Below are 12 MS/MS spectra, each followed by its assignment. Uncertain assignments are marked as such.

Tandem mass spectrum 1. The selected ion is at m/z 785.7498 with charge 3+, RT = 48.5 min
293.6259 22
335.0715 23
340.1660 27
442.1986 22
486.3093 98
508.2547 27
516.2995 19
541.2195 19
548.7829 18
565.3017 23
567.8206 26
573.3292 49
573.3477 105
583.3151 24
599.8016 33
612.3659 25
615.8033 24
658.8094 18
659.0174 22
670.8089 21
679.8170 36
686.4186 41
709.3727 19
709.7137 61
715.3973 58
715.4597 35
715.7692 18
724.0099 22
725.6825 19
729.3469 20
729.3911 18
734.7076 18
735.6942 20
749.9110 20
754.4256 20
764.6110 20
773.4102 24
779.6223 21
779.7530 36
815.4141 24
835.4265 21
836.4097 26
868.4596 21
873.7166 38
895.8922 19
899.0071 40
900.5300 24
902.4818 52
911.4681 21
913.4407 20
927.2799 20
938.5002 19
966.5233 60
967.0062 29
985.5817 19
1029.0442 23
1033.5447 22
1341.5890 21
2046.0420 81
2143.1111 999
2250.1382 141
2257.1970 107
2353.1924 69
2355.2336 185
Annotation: internal PNQ (340.1660); y4 (486.3093); y10^2+ (567.8206); y5 (573.3477); y6 (686.4186); precursor-18^3+ (779.7530); b15^2+ (835.4265); y8 (900.5300); y16^2+ (902.4818); y17^2+ (966.5233); y18 (2046.0420); y19 (2143.1111)
Possible peptides:
#1 VLPNQSPDRVDSFDVLSPTIR (90%)
Protein match: Zinc finger CCCH domain-containing protein 20 (At2g19810, O82199) | Protein's organism: Arabidopsis thaliana | Order not shown by the fragments: V1-L2, S6-D11, S12-F13, D14-V15, P18-R21

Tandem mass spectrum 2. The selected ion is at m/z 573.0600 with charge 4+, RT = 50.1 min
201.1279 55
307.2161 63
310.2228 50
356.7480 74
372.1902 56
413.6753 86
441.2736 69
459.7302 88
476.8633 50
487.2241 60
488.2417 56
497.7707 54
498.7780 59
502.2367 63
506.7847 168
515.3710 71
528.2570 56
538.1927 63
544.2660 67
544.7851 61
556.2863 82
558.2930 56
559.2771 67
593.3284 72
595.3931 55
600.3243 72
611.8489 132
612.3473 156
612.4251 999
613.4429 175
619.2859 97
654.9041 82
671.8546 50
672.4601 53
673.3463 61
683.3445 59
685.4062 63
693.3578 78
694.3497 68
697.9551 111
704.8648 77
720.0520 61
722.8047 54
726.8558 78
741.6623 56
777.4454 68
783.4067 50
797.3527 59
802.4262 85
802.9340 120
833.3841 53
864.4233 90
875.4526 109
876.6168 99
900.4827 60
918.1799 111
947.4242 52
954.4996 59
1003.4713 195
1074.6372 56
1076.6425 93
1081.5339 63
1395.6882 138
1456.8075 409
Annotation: internal KEN (372.1902); b9^2+ (502.2367); y4 (515.3710); y5-17 (595.3931); y5 (612.4251); b9 (1003.4713); y9 (1074.6372)
Possible peptides:
#1 IGSQMKENDLVESFVPLVKR (60%)
#2 none of these (40%)

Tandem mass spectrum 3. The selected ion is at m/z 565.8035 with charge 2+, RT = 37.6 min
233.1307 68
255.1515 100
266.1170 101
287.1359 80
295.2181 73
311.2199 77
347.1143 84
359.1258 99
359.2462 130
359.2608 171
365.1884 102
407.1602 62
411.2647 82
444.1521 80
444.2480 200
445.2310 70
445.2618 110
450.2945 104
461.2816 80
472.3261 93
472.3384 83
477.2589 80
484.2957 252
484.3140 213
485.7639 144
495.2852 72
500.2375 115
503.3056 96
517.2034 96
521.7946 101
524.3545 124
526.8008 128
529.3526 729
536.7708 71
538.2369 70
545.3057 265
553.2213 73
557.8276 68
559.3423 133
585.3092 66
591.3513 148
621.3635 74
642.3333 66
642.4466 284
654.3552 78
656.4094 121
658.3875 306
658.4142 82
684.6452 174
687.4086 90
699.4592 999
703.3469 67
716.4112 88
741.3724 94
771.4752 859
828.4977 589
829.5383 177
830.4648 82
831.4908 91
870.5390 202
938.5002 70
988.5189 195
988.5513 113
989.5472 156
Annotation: y3 (359.2462); y4 (472.3261); y9-18^2+ (485.7639); y5 (529.3526); y6 (642.4466); y7 (699.4592); y8 (828.4977); b10-18 (938.5002); y9 (988.5189)
Possible peptides:
#1 AAC(cam)EGLGLLAR (99%)
Order not shown by the fragments: L9-R11

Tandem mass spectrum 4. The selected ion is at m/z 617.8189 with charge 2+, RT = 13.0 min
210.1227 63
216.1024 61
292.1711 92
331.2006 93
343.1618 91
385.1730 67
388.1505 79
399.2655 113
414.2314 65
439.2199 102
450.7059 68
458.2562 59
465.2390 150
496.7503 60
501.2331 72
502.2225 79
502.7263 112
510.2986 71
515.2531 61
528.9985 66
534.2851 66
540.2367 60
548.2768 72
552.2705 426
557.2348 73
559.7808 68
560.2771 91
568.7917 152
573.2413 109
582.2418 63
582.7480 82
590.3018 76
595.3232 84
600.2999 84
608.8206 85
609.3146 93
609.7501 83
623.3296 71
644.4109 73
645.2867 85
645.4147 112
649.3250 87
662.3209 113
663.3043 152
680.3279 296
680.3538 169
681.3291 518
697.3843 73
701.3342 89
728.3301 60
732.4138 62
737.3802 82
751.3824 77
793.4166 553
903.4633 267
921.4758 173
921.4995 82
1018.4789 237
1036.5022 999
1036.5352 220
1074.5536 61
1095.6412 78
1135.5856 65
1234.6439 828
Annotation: y5 (465.2390); y6 (552.2705); y11-17^2+ (559.7808); y11-17^2+ isotope (560.2771); precursor-18^2+ (608.8206); precursor-17^2+ (609.3146); y7-18 (662.3209); y7-17 (663.3043); y7 (680.3279); y8 (793.4166); y9-18 (903.4633); y9 (921.4758); y10 (1036.5022); y11 (1135.5856); precursor (1234.6439)
Possible peptides:
#1 VVDQLQSGSSSK (99%)
Order not shown by the fragments: G8-K12

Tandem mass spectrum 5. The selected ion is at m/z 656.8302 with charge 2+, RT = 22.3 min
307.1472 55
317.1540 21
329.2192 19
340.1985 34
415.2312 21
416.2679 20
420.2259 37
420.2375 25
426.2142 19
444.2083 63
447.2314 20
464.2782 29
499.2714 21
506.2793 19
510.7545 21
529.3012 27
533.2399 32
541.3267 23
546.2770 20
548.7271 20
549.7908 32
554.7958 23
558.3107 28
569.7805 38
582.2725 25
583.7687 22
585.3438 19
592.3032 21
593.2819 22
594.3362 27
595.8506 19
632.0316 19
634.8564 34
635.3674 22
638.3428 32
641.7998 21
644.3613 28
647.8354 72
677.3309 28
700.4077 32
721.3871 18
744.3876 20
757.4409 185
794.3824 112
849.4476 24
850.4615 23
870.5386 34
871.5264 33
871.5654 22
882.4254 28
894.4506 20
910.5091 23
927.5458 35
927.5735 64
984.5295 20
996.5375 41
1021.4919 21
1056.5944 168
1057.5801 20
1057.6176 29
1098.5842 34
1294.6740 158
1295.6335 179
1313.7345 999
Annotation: y2 (307.1472); y3 (420.2259); b10^2+ (583.7687); b5 (592.3032); precursor-18^2+ (647.8354); b7 (794.3824); y7 (849.4476); y8 (996.5375)
Possible peptides:
#1 TNTFKSDVLC(cam)K (90%)
Order not shown by the fragments: T1-T3, S6-D7

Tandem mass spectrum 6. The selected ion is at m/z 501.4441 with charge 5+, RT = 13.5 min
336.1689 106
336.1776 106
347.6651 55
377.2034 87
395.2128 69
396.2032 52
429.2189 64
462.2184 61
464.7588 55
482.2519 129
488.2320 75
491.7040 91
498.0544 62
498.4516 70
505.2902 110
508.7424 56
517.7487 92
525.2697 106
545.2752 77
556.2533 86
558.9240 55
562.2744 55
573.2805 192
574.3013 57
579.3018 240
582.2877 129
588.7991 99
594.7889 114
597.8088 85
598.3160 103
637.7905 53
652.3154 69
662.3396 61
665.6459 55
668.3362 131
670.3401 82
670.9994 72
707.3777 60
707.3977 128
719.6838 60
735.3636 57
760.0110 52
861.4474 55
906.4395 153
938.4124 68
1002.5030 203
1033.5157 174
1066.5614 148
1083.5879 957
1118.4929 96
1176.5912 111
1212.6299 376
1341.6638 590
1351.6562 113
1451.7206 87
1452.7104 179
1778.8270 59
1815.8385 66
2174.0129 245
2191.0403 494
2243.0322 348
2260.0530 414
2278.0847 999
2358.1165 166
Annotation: y3 (395.2128); internal GYRK (505.2902); b9-18^2+ (508.7424); b9^2+ (517.7487); y5-17 (562.2744); y5 (579.3018); y10-18^2+ (597.8088); y10-18^2+ isotope (598.3160); b11-17^2+ (637.7905); y11-18^2+ (662.3396); y6 (707.3777); y12^2+ (735.3636); y19^3+ (760.0110); b17-18^2+ (1002.5030); y9-17 (1066.5614); y9 (1083.5879); y10 (1212.6299); y11 (1341.6638); y12-18 (1451.7206); y12-17 (1452.7104); b15-18 (1778.8270); y18-17 (2174.0129); y18 (2191.0403); y19-18 (2260.0530); y19 (2278.0847); y20-17 (2358.1165)
Possible peptides:
#1 KPSYGRSEEQEEGYRKPSYGR (90%)
Protein match: Uncharacterized protein At5g39570 (At5g39570, Q9FKA5) | Protein's organism: Arabidopsis thaliana | Order not shown by the fragments: K1-P2, Y4-E9, G13-R15, P17-S18, Y19-R21

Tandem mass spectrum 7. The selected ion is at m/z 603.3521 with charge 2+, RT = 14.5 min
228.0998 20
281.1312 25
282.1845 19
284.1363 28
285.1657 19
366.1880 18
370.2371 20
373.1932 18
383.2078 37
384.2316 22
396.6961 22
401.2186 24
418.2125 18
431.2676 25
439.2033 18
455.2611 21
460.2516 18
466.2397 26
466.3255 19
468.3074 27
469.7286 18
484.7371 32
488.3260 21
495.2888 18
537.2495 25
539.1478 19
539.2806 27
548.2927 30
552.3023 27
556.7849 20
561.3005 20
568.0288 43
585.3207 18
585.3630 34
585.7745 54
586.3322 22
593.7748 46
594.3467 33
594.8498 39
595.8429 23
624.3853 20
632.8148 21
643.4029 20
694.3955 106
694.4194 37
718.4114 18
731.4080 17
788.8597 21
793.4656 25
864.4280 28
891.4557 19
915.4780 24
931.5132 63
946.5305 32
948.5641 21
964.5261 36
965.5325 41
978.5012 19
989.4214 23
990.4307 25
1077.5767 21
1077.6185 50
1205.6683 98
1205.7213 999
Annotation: b3-17 (282.1845); precursor-17^2+ (594.8498); y6 (694.3955); y7 (793.4656); b9 (931.5132); y9 (964.5261); y9 isotope (965.5325); y10 (1077.6185); precursor (1205.7213)
Possible peptides:
#1 KLGNVFQGSKK (90%)
Protein match: (thale cress) hypothetical protein (At4g39150, A0A384LIF6) | Protein's organism: Arabidopsis thaliana | Order not shown by the fragments: G3-N4, F6-S9

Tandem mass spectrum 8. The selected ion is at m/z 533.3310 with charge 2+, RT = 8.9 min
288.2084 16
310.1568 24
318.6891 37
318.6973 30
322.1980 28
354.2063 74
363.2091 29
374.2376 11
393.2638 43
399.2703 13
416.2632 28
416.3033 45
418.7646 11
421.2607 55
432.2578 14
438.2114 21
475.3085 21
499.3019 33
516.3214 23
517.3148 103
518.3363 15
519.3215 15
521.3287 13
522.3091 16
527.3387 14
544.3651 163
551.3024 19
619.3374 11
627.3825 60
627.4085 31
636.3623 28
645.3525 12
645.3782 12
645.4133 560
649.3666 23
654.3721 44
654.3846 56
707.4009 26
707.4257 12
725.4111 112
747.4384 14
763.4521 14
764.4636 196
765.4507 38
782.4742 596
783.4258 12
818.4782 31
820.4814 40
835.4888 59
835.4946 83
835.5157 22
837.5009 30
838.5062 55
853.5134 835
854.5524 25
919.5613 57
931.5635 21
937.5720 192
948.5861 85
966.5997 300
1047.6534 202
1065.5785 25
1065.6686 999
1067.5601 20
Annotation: internal AHT (310.1568); a4 (393.2638); y3 (416.3033); b4 (421.2607); internal TQIR (499.3019); b5 (522.3091); y4-17 (527.3387); y4 (544.3651); y5-18 (627.4085); y5 (645.4133); b7 (763.4521); y6-18 (764.4636); y6-17 (765.4507); y6 (782.4742); y7-18 (835.4946); y7 (853.5134); b8 (919.5613); y8-18 (948.5861); y8 (966.5997); precursor (1065.6686)
Possible peptides:
#1 VLAHTQIRK (99%)
Order not shown by the fragments: none

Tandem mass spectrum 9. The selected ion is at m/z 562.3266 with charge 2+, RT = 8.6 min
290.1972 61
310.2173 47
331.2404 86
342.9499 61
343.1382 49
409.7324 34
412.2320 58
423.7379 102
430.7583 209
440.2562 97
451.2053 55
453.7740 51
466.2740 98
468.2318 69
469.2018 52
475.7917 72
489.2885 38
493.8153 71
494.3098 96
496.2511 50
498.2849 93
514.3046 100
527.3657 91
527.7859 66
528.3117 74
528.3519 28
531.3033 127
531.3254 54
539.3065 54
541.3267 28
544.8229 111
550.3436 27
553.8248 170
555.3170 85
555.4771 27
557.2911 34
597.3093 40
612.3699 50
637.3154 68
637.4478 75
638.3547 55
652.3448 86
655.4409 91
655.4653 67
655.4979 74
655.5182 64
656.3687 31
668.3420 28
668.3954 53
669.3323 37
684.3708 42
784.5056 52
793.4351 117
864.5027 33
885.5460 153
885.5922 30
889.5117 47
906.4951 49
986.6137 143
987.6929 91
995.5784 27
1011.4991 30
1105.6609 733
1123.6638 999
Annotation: y3 (331.2404); b4-18 (451.2053); b4 (469.2018); b9^2+ (489.2885); y9^2+ (493.8153); y5 (527.3657); precursor-17^2+ (553.8248); b5 (597.3093); y6 (655.4653); y7 (784.5056); b7 (793.4351); y8 (885.5460); y9 (986.6137); precursor (1123.6638)
Possible peptides:
#1 HTTEKPVLAK (99%)
Order not shown by the fragments: P6-V7, L8-A9

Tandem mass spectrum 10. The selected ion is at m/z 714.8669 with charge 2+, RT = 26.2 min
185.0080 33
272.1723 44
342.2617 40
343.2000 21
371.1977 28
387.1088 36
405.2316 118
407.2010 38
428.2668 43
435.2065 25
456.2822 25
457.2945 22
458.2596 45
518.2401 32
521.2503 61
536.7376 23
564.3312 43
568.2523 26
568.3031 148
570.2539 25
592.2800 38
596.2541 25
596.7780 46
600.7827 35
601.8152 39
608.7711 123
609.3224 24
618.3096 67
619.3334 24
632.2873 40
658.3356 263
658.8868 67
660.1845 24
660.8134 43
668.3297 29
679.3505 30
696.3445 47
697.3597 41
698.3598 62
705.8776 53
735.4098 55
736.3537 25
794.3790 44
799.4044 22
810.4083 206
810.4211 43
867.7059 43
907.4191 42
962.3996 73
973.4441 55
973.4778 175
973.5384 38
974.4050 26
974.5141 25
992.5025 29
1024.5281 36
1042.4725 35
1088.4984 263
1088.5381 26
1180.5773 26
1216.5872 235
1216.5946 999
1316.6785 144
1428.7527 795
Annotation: internal VKD (343.2000); y3 (405.2316); b4 (456.2822); y4 (568.3031); b5 (619.3334); y10^2+ (658.3356); y5 (696.3445); precursor-18^2+ (705.8776); y6 (810.4083); y7 (973.4441); b8 (1024.5281); y8 (1088.4984); y9 (1216.5872)
Possible peptides:
#1 IVKDYNQYVMR (99%)
Order not shown by the fragments: V9-R11

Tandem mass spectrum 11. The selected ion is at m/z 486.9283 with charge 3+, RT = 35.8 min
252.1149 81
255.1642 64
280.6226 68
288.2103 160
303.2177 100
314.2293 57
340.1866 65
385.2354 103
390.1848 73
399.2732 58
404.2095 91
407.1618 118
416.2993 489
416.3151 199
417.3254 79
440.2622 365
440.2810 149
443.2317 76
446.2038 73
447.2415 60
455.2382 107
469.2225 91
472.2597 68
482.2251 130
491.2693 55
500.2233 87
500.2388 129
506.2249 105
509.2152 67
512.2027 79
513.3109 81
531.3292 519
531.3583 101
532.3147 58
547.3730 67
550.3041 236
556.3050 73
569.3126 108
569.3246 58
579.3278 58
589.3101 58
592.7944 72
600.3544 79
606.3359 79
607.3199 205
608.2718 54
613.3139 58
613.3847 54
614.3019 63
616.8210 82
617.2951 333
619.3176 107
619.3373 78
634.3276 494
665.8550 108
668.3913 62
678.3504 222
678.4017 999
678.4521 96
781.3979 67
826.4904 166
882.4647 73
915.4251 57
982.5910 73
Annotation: y2 (303.2177); y3-17 (399.2732); internal ENY (407.1618); y3 (416.2993); y4 (531.3292); a5 (606.3359); b5-17 (617.2951); b5 (634.3276); y10^2+ (665.8550); y5 (678.4017); b6 (781.3979)
Possible peptides:
#1 KVENYFFDIRK (99%)
Order not shown by the fragments: V2-Y5, R10-K11

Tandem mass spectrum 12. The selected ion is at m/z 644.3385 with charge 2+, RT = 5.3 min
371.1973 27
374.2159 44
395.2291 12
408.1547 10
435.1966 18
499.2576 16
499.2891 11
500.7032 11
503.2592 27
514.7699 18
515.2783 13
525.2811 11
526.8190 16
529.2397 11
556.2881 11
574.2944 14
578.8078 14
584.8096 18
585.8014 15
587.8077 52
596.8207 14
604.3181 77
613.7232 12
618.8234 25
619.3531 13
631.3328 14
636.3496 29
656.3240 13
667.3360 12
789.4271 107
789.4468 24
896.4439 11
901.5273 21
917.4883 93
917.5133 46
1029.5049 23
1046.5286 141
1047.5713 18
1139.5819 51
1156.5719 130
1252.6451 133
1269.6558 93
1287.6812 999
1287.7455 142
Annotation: b3 (371.1973); y3 (374.2159); b4 (499.2576); y4 (503.2592); y9-18^2+ (514.7699); y10^2+ (587.8077); y5 (604.3181); b6-17 (667.3360); y7 (789.4271); b8-18 (896.4439); y8 (917.4883); y9-17 (1029.5049); y9 (1046.5286); y10-18 (1156.5719); precursor (1287.6812)
Possible peptides:
#1 LQEQGKTEQAR (99%)
Protein match: 28 kDa heat/acid-stable phosphoprotein-like protein (MUSE7, Q9FNM0) | Protein's organism: Arabidopsis thaliana | Order not shown by the fragments: G5-K6, Q9-R11

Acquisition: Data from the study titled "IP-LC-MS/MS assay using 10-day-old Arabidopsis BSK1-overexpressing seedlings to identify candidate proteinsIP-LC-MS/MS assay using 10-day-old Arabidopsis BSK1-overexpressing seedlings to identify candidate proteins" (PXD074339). Organism of origin: Arabidopsis thaliana. Experimental condition: material: seedlings; time: 10 days; extract: anti-GFP immunoprecipitation. The peptides come from proteins digested with trypsin. Setup: timsTOF Pro, CID.